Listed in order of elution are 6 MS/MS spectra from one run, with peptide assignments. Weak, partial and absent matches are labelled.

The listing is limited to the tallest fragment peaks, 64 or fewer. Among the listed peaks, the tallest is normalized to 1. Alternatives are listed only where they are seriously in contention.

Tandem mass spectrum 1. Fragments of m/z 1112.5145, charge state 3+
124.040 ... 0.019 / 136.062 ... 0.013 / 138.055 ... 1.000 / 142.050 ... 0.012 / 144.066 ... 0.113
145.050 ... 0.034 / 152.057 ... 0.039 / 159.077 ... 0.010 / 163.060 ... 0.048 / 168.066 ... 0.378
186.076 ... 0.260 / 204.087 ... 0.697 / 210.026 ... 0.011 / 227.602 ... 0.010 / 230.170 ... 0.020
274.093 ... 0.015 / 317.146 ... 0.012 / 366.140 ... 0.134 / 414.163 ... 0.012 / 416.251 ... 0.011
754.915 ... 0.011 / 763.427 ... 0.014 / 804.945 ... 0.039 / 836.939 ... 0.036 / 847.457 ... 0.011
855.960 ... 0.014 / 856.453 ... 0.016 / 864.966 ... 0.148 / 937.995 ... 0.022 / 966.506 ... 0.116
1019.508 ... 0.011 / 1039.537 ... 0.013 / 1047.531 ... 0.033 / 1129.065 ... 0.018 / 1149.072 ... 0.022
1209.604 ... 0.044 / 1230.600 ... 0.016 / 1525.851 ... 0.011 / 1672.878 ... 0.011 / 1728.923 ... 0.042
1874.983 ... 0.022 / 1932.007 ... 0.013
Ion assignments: no assignments
Best match: unidentified

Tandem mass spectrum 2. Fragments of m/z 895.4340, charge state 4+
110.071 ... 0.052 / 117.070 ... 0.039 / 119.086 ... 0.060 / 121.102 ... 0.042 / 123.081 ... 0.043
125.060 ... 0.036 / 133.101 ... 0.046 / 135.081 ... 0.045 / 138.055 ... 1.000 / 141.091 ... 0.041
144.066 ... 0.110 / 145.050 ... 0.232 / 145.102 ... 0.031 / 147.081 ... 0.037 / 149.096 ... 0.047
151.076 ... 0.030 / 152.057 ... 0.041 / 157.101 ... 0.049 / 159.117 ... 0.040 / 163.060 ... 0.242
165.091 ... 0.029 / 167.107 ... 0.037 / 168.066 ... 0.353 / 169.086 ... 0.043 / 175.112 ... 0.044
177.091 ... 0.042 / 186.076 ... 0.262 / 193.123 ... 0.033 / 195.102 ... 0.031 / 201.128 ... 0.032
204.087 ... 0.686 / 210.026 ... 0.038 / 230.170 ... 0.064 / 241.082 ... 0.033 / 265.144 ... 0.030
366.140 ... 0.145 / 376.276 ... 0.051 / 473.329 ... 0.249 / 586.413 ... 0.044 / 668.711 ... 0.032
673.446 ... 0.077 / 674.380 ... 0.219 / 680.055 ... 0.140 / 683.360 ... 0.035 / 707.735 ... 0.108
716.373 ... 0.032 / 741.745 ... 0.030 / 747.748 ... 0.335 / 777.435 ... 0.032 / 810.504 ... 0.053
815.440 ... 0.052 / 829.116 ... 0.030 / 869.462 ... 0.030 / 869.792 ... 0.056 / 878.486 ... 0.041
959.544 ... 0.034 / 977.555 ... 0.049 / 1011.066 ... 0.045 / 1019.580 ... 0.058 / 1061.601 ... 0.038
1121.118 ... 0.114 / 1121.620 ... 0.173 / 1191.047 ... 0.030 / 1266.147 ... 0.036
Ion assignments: 110.071 (H immonium) | 138.055 (ox HexNAc fragment) | 144.066 (ox HexNAc fragment) | 168.066 (ox HexNAc-2H2O) | 186.076 (ox HexNAc-H2O) | 204.087 (ox HexNAc) | 230.170 (tag ion) | 366.140 (ox HexHexNAc) | 376.276 (y1) | 473.329 (y2) | 586.413 (y3) | 673.446 (y4) | 680.055 (Y0+++) | 683.360 (b10++) | 747.748 (Y1+++) | 777.435 (b5) | 810.504 (y5) | 815.440 (Y2+++) | 869.462 (Y3+++) | 869.792 (Y3+++ M+1) | 878.486 (b6) | 959.544 (b7-H2O) | 977.555 (b7) | 1019.580 (Y0++) | 1061.601 (y7) | 1121.118 (Y1++) | 1121.620 (Y1++ M+1)
Best match: [+229.1629]-FSELATVHNHSIPK[+229.1629] plus an N-glycan near 1541 Da; its composition is open
Match probability: 90%

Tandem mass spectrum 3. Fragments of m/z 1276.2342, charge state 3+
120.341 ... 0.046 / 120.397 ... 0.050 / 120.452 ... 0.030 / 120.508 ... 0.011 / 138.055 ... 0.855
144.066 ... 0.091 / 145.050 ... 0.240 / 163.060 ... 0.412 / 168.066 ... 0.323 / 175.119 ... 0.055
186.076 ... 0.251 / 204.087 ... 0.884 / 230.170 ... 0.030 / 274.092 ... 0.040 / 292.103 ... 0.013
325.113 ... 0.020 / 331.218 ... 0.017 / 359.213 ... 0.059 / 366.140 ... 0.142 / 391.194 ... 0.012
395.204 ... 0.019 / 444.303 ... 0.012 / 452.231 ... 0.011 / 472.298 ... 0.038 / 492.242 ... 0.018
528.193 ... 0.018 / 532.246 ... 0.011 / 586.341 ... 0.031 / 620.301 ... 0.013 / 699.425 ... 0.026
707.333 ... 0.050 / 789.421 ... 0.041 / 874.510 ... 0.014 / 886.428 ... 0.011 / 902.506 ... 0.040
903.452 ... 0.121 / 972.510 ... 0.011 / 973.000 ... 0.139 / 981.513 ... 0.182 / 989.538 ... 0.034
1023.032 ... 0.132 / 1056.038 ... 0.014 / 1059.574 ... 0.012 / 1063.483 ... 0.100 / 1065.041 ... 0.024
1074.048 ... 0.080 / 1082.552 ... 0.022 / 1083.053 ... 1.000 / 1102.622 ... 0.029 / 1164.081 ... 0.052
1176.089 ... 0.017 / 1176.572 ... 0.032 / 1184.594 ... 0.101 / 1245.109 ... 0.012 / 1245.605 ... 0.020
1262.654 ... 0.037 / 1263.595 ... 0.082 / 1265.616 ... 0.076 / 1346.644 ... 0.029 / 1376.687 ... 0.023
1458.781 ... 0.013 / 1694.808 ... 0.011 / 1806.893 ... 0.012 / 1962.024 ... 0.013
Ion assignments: 138.055 (ox HexNAc fragment) | 144.066 (ox HexNAc fragment) | 168.066 (ox HexNAc-2H2O) | 175.119 (y1) | 186.076 (ox HexNAc-H2O) | 204.087 (ox HexNAc) | 230.170 (tag ion) | 331.218 (a1) | 359.213 (b1) | 366.140 (ox HexHexNAc) | 391.194 (y3) | 444.303 (a2) | 452.231 (y8++) | 472.298 (b2) | 492.242 (y4) | 528.193 (ox Hex2HexNAc) | 532.246 (y9++) | 586.341 (b3) | 620.301 (y5) | 699.425 (b4) | 707.333 (y6) | 886.428 (y8-NH3) | 903.452 (y8) | 981.513 (Y0++) | 1059.574 (b7) | 1063.483 (y9) | 1083.053 (Y1++) | 1176.572 (y10) | 1184.594 (Y2++) | 1263.595 (y11) | 1265.616 (Y3++) | 1346.644 (Y4++) | 1376.687 (y12) | 1962.024 (Y0)
Best match: [+229.1629]-ELNISIC[+57.0215]PVSQTSER carrying about 1865 Da of N-glycan of unsettled composition
Match probability: 90%

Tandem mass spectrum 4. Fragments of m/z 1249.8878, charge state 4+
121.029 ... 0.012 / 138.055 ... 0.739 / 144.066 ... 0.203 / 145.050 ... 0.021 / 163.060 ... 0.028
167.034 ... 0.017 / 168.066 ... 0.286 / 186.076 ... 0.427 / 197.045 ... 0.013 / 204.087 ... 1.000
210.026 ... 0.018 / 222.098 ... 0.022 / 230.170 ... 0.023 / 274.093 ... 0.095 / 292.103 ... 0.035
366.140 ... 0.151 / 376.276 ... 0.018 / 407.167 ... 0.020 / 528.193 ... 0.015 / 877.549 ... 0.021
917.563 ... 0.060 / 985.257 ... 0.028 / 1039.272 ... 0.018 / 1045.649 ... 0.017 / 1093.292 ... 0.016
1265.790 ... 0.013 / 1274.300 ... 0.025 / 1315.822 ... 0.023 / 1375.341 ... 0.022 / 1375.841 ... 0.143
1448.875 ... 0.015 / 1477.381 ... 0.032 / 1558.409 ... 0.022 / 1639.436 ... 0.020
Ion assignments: no assignments
Best match: no confident match

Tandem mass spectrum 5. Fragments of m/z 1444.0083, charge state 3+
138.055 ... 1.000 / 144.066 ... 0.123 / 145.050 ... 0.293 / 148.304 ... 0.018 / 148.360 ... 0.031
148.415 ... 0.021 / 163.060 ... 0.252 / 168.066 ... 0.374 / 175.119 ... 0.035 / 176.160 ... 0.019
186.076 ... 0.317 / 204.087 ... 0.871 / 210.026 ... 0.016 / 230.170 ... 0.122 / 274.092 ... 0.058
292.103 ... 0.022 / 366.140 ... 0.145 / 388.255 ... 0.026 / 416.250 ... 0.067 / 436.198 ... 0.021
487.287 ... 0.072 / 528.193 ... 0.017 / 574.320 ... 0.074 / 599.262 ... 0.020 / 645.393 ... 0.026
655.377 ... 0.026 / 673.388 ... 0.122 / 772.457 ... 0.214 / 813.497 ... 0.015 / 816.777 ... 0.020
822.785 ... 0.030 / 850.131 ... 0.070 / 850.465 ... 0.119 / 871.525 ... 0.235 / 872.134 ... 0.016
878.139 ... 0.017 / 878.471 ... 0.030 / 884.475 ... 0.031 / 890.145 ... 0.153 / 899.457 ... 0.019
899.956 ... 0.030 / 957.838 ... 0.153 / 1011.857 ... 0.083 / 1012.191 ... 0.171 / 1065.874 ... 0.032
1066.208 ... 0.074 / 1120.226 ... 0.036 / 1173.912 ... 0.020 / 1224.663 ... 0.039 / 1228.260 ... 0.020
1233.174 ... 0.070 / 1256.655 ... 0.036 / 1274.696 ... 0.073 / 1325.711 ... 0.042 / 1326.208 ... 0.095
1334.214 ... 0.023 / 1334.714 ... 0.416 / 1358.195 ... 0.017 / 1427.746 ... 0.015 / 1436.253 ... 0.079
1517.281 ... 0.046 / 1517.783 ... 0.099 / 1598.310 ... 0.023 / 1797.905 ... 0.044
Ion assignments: 138.055 (ox HexNAc fragment) | 144.066 (ox HexNAc fragment) | 168.066 (ox HexNAc-2H2O) | 175.119 (y1) | 186.076 (ox HexNAc-H2O) | 204.087 (ox HexNAc) | 230.170 (tag ion) | 366.140 (ox HexHexNAc) | 388.255 (a1) | 416.250 (b1) | 436.198 (y3) | 487.287 (b2) | 528.193 (ox Hex2HexNAc) | 574.320 (b3) | 599.262 (y4) | 645.393 (a4) | 655.377 (b4-H2O) | 673.388 (b4) | 772.457 (b5) | 871.525 (b6) | 890.145 (Y1+++) | 957.838 (Y2+++) | 1011.857 (Y3+++) | 1012.191 (Y3+++ M+1) | 1065.874 (Y4+++) | 1066.208 (Y4+++ M+1) | 1233.174 (Y0++) | 1334.714 (Y1++) | 1436.253 (Y2++) | 1517.281 (Y3++) | 1517.783 (Y3++ M+1) | 1598.310 (Y4++)
Best match: [+229.1629]-WASVVVPLGK[+229.1629]EQNYTC[+57.0215]R with an N-glycan of about 1865 Da, composition not settled
Match probability: 90%

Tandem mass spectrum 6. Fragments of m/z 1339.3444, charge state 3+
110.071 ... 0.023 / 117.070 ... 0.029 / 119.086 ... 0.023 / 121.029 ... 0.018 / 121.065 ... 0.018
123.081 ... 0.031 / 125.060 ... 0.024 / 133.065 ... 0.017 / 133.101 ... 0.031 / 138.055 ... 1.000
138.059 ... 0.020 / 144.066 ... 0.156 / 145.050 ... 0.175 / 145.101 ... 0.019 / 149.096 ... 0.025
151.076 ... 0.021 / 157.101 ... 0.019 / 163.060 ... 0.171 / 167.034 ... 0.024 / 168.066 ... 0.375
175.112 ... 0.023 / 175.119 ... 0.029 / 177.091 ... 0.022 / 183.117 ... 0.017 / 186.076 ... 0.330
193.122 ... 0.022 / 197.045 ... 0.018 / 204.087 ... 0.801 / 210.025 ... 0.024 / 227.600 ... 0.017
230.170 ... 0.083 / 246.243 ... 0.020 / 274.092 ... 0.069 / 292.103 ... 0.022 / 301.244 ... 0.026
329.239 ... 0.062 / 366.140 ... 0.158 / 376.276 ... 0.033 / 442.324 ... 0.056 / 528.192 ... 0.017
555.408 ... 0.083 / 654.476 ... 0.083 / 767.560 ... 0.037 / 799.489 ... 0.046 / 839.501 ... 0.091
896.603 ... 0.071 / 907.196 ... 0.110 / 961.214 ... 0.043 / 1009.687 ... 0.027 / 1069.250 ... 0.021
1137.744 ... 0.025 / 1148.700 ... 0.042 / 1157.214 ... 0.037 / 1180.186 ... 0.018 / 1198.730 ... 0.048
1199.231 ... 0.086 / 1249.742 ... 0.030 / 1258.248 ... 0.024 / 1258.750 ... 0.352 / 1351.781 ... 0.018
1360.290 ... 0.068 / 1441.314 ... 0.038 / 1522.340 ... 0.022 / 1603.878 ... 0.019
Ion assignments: 138.055 (ox HexNAc fragment) | 144.066 (ox HexNAc fragment) | 168.066 (ox HexNAc-2H2O) | 175.119 (y1) | 186.076 (ox HexNAc-H2O) | 204.087 (ox HexNAc) | 230.170 (tag ion) | 301.244 (a1) | 329.239 (b1) | 366.140 (ox HexHexNAc) | 442.324 (b2) | 528.192 (ox Hex2HexNAc) | 555.408 (b3) | 654.476 (b4) | 767.560 (b5) | 839.501 (Y1+++) | 896.603 (b6) | 907.196 (Y2+++) | 961.214 (Y3+++) | 1009.687 (b7) | 1069.250 (Y5+++) | 1137.744 (b8) | 1157.214 (Y0++) | 1258.750 (Y1++) | 1360.290 (Y2++) | 1441.314 (Y3++) | 1522.340 (Y4++)
Best match: [+229.1629]-VLLVLELQGLQK[+229.1629]NMTR plus an N-glycan near 1703 Da; its composition is open
Match probability: 90%

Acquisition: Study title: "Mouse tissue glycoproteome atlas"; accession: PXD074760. Material from Mus musculus was analysed. This study builds a tissue-resolved N-glycoproteome and proteome atlas of adult male and female C57BL/6N mice across 19 tissues to find sex-linked glycosylation differences. For each tissue, digests from five male and five female mice plus a pooled reference were TMT11plex-labelled, then analysed as HILIC-enriched glycopeptide and unenriched peptide fractions. Experimental condition: strain: C57BL/6N; material: small intestine; extract: glycopeptide enriched (ZIC-HILIC); sex: 5 male and 5 female mice plus pooled reference in one TMT set. Digestion of the proteins employed trypsin. Fragmentation by HCD; spectra measured on Orbitrap Exploris 240.